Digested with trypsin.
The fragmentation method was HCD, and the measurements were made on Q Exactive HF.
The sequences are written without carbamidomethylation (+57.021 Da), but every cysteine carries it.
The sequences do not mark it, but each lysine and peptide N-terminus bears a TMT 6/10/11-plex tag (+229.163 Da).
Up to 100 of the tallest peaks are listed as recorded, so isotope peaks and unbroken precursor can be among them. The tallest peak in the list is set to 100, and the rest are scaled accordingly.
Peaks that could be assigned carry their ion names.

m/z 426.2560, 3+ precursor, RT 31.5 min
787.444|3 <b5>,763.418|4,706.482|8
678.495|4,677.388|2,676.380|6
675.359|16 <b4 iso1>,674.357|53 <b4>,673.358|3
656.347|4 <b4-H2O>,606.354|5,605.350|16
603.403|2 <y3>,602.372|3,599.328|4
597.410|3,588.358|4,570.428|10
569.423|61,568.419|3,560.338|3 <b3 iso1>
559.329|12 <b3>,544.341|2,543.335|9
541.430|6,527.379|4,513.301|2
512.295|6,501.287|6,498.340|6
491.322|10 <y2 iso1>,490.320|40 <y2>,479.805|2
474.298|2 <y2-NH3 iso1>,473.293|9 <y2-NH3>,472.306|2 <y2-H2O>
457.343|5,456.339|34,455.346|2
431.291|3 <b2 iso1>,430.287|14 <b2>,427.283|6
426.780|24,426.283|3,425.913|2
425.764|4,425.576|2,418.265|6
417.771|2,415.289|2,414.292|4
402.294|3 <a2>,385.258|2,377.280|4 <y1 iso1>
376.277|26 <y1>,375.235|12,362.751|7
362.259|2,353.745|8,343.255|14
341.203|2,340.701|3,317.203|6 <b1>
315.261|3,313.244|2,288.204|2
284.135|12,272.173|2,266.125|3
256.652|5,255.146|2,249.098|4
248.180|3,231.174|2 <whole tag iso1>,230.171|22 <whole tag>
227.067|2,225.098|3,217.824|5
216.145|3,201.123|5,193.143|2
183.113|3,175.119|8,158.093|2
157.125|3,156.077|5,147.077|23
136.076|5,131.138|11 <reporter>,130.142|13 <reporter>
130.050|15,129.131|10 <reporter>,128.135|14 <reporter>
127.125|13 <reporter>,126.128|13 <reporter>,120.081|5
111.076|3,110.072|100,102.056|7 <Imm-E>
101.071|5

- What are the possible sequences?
  SLEDLNK
P(correct): 98%
Apparently also in the isolation window: LFDASHSLR (3+), giving y1 (175.119), y2 (288.204), y3 (375.235), y4 (512.295), y5 (599.328), b3 (605.350), b5 (763.418)